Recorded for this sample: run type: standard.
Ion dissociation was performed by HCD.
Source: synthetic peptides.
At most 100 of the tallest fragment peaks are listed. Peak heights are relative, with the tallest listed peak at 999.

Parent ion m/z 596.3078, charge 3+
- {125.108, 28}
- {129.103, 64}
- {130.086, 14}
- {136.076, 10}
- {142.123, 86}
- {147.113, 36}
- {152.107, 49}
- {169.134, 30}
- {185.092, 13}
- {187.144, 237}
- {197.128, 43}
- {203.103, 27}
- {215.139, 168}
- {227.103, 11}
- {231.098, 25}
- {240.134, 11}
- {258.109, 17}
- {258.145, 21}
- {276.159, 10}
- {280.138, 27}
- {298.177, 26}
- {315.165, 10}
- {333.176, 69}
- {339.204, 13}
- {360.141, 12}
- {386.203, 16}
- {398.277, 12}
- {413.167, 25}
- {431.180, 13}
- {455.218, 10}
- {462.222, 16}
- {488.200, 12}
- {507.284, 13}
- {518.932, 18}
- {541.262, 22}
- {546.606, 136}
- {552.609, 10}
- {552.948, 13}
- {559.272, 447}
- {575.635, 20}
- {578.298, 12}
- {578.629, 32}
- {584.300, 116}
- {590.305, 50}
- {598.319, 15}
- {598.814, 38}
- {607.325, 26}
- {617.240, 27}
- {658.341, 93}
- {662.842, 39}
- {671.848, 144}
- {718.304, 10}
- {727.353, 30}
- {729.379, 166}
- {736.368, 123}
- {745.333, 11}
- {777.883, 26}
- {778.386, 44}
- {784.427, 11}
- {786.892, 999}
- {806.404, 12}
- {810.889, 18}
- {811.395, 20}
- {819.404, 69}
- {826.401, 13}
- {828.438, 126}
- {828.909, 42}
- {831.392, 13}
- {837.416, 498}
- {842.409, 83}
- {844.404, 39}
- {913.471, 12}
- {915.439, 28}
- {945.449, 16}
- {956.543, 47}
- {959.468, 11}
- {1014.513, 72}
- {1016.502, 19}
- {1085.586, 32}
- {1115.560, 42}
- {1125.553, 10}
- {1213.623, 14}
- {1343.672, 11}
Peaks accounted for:
- y1-H2O, 129.103
- y1-NH3, 130.086
- y1, 147.113
- int. TT-H2O, 185.092
- a2, 187.144
- b2-H2O, 197.128
- int. TT, 203.103
- b2, 215.139
- int. PE, 227.103
- int. TE, 231.098
- int. EQ, 258.109
- y2-H2O, 258.145
- y2, 276.159
- y5 2+, 280.138
- b3-H2O, 298.177
- y3-H2O, 315.165
- y3, 333.176
- int. TEE, 360.141
- int. QEK, 386.203
- int. KVAV, 398.277
- int. PEGE, 413.167
- y4, 462.222
- int. TEEQ, 488.200
- y5-H2O, 541.262
- y5, 559.272
- prec-H2O 3+, 590.305
- y11-H2O 2+, 598.319
- y11-NH3 2+, 598.814
- y11 2+, 607.325
- y6, 658.341
- y12-H2O 2+, 662.842
- y12 2+, 671.848
- y7, 729.379
- y13 2+, 736.368
- y14-H2O 2+, 777.883
- y14-NH3 2+, 778.386
- y14 2+, 786.892
- y15-NH3 2+, 828.909
- y15 2+, 837.416
- y9, 956.543
- b8, 959.468
- y10, 1085.586
First choice: LTTEEQEKVAVPEGEK
Estimated probability: 0.99
Formula: C76H127N19O30 | Precursor mass error: +1.1 ppm | Intensity explained: 74% | Order not shown by the fragments: none